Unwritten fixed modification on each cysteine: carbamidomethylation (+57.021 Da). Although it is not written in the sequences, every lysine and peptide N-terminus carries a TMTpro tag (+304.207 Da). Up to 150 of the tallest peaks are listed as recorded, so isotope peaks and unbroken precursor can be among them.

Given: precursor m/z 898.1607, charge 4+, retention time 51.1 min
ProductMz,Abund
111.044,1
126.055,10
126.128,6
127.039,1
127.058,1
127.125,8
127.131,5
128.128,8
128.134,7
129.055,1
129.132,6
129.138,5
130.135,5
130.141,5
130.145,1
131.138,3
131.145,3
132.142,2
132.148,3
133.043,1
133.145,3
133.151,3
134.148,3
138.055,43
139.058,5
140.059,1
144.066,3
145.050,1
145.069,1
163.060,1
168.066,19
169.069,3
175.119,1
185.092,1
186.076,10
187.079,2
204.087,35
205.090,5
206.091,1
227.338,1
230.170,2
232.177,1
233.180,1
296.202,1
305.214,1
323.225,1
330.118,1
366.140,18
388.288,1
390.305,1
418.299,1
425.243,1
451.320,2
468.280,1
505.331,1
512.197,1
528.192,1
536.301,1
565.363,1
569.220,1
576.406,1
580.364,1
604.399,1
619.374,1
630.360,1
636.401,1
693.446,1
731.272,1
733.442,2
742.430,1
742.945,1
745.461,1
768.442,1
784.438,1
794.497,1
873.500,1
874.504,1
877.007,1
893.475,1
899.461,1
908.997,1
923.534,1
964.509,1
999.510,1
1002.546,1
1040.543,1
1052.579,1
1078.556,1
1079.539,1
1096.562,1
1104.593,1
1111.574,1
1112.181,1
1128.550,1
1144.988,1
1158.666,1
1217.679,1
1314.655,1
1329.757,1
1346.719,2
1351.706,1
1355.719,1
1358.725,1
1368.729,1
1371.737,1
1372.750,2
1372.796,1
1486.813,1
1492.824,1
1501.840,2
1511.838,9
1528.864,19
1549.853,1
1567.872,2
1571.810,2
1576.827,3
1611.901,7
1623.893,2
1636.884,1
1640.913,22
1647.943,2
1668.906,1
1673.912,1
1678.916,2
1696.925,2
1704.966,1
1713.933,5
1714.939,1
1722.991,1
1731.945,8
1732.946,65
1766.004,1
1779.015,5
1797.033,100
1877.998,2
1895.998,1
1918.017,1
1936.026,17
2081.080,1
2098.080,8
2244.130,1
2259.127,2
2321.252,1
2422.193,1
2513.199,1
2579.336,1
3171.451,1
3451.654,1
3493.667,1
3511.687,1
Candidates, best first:
#1 LSVECANK carrying about 2061 Da of N-glycan of unsettled composition: 0.90
What each peak is: 138.055 is HexNAc fragment oxonium, 204.087 is HexNAc oxonium, 168.066 is HexNAc-2H2O oxonium, 1528.864 is Y0, 366.140 is HexHexNAc oxonium, 186.076 is HexNAc-H2O oxonium, 127.125 is tag reporter, 1731.945 is Y1, 128.128 is tag reporter, 128.134 is tag reporter, 129.132 is tag reporter, 126.128 is tag reporter, 139.058 is HexNAc fragment oxonium isotope, 127.131 is tag reporter, 130.135 is tag reporter, 205.090 is HexNAc oxonium isotope, 129.138 is tag reporter, 130.141 is tag reporter, 131.138 is tag reporter, 131.145 is tag reporter, 132.148 is tag reporter, 144.066 is HexNAc fragment oxonium, 133.145 is tag reporter, 133.151 is tag reporter, 134.148 is tag reporter, 169.069 is HexNAc-2H2O oxonium isotope, 451.320 is y1, 132.142 is tag reporter, 2259.127 is Y4, 733.442 is b4, 1877.998 is Y1+Fuc, 187.079 is HexNAc-H2O oxonium isotope, 418.299 is b1, 512.197 is HexHexNAcFuc oxonium, 305.214 is whole tag, 604.399 is b3, 528.192 is Hex2HexNAc oxonium, 206.091 is HexNAc oxonium 2nd isotope, 133.043 is C(cam) immonium, 145.069 is HexNAc fragment oxonium isotope, 130.145 is tag reporter

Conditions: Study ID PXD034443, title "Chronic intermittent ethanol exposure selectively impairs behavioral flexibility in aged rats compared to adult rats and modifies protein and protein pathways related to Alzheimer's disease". Species of origin: Rattus norvegicus. Experimental condition: material: hippocampus; time: young adult (8 weeks old at start); tmt mix: ethanol gavage and water gavage rats; fraction: 3. The proteins underwent trypsin digestion. Source instrument: Q Exactive HF.